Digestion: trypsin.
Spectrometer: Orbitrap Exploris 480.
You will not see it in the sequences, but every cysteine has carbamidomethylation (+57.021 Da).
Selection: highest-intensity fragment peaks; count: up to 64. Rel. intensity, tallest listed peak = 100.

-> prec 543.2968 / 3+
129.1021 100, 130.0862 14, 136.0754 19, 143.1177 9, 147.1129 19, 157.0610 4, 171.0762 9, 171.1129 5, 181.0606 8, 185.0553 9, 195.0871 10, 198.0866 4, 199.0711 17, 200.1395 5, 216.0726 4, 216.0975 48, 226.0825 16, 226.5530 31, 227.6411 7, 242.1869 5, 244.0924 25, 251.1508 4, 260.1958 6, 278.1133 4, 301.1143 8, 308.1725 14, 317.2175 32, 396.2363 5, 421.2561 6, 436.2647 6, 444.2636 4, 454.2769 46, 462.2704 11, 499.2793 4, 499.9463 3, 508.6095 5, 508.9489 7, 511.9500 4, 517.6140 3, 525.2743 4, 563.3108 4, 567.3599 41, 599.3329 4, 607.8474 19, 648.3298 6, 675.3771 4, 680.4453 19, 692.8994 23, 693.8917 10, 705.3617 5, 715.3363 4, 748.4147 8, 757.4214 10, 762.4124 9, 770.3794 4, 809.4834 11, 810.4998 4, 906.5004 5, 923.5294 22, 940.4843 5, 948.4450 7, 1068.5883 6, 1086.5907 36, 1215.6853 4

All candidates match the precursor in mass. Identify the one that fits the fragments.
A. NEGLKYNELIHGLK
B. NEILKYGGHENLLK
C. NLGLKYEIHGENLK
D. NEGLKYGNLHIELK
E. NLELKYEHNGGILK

Choice A (NEGLKYNELIHGLK). Matched b and y ions stand at 18 for A, 5 for B, 5 for C, 11 for D and 3 for E.

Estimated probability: 99%
Assignments: 129.1021 -> y1-H2O | 130.0862 -> y1-NH3 | 136.0754 -> imm(Y) | 143.1177 -> int GL-CO | 147.1129 -> y1 | 171.1129 -> int GL | 195.0871 -> int HG | 216.0975 -> a2 | 226.0825 -> b2-H2O | 227.6411 -> y4(2+) | 242.1869 -> y2-H2O | 244.0924 -> b2 | 251.1508 -> int IH | 260.1958 -> y2 | 278.1133 -> int YN | 301.1143 -> b3 | 308.1725 -> int IHG | 317.2175 -> y3 | 421.2561 -> int LIHG | 436.2647 -> y4-H2O | 454.2769 -> y4 | 462.2704 -> y8(2+) | 567.3599 -> y5 | 599.3329 -> y10-NH3(2+) | 607.8474 -> y10(2+) | 680.4453 -> y6 | 692.8994 -> y12(2+) | 705.3617 -> b6 | 748.4147 -> y13-H2O(2+) | 757.4214 -> y13(2+) | 809.4834 -> y7 | 906.5004 -> y8-NH3 | 923.5294 -> y8 | 948.4450 -> b8 | 1068.5883 -> y9-H2O | 1086.5907 -> y9